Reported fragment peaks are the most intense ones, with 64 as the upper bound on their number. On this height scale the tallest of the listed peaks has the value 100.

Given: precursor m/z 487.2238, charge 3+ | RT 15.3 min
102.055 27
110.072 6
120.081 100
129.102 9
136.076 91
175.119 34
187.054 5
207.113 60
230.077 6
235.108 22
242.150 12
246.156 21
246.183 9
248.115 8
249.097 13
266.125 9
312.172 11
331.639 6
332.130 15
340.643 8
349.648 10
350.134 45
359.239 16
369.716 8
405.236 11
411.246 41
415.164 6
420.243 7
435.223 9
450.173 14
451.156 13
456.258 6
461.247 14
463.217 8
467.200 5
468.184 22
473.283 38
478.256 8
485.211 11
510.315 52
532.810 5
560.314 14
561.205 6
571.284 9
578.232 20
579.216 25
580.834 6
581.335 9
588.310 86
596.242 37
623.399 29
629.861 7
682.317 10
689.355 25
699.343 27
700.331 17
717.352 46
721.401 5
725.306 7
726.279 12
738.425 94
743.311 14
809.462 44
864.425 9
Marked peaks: 175.119 y1 +R, 246.156 y2 +A, 359.239 y3 +L, 473.283 y4 +N, 588.310 y5 +D, 717.352 y6 +E, 864.425 y7 +F, 266.125 b2 +QH, 468.184 b4 +SD, 596.242 b5 +Q, 743.311 b6 +F, 456.258 y4-NH3, 571.284 y5-NH3, 699.343 y6-H2O, 700.331 y6-NH3, 248.115 b2-H2O, 249.097 b2-NH3, 450.173 b4-H2O, 451.156 b4-NH3, 578.232 b5-H2O, 579.216 b5-NH3, 725.306 b6-H2O, 726.279 b6-NH3, 230.077 internal-DN, 102.055 imm(E), 110.072 imm(H), 120.081 imm(F)
Possible identities:
1. QHSDQFEDNLAR [secure]
Mods: none
Error: +0.5 ppm
Backbone bonds with an ion: 9 of 11
Source protein: 3'-5' exonuclease (Amuc_0573, B2UPD3)
Species: Akkermansia muciniphila
Looks chimeric with: YADLVVHR (2+), giving 235.108 b2, 350.134 b3, 411.246 y3, 463.217 b4, 510.315 y4, 623.399 y5, 738.425 y6, 809.462 y7

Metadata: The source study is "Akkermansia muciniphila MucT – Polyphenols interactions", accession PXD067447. Species sampled: Akkermansia muciniphila ATCC BAA-835. Sample details: strain: MucT (ATCC BAA-835); material: cells; medium: basal medium; treatment: vehicle control; time: 21 h. The proteins were cleaved with trypsin. The mass spectrometer used was Orbitrap Exploris 480, with HCD as the fragmentation method.